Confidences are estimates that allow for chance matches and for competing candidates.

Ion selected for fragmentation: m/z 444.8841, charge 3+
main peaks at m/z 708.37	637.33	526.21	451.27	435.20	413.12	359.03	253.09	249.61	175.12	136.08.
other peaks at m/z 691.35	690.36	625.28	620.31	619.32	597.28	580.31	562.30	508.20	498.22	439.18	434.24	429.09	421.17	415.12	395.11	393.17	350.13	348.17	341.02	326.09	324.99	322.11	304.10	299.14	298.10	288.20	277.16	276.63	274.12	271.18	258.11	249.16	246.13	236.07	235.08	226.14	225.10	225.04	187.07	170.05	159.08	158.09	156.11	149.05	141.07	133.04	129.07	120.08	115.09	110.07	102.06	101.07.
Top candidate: DHC[+57.0215]LVAGEYLR [confident]
Modifications: carbamidomethylation on C3
Calculated mass: 1331.6292 Da
Share of listed intensity explained: 77%
Backbone bonds with an ion: 9 of 10
Source protein: rRNA 2'-O-methyltransferase fibrillarin (FUG_LOCUS512013, A0A2H3HP16)
Neutral mass: 1331.630 Da
Residues the ladder does not order: D1-H2
Matched peaks:
| m/z | ion |
|---|---|
| 175.12 | y1 +R |
| 288.20 | y2 +L |
| 451.27 | y3 +Y |
| 226.14 | y3^2 |
| 580.31 | y4 +E |
| 637.33 | y5 +G |
| 708.37 | y6 +A |
| 253.09 | b2 +DH |
| 413.12 | b3 +C[+57.0215] |
| 526.21 | b4 +L |
| 625.28 | b5 +V |
| 158.09 | y1-NH3 |
| 271.18 | y2-NH3 |
| 434.24 | y3-NH3 |
| 562.30 | y4-H2O |
| 619.32 | y5-H2O |
| 620.31 | y5-NH3 |
| 690.36 | y6-H2O |
| 691.35 | y6-NH3 |
| 235.08 | b2-H2O |
| 395.11 | b3-H2O |
| 508.20 | b4-H2O |
| 225.10 | a2 |
| 498.22 | a4 |
| 597.28 | a5 |
| 101.07 | int. AG-CO |
| 129.07 | int. AG |
| 159.08 | int. GE-CO |
| 187.07 | int. GE |
| 246.13 | int. C[+57.0215]L-CO |
| 249.16 | int. YL-CO |
| 258.11 | int. AGE |
| 274.12 | int. C[+57.0215]L |
| 277.16 | int. YL |
| 298.10 | int. HC[+57.0215] |
| 350.13 | int. GEY |
| 421.17 | int. AGEY |
| 102.06 | imm E |
| 110.07 | imm H |
| 133.04 | imm C(cam) |
| 136.08 | imm Y |

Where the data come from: The material is from Fusarium graminearum. Recorded for this sample: extract: stress granule-enriched fraction. Proteins were cut into peptides with trypsin. Instrument used: Q Exactive.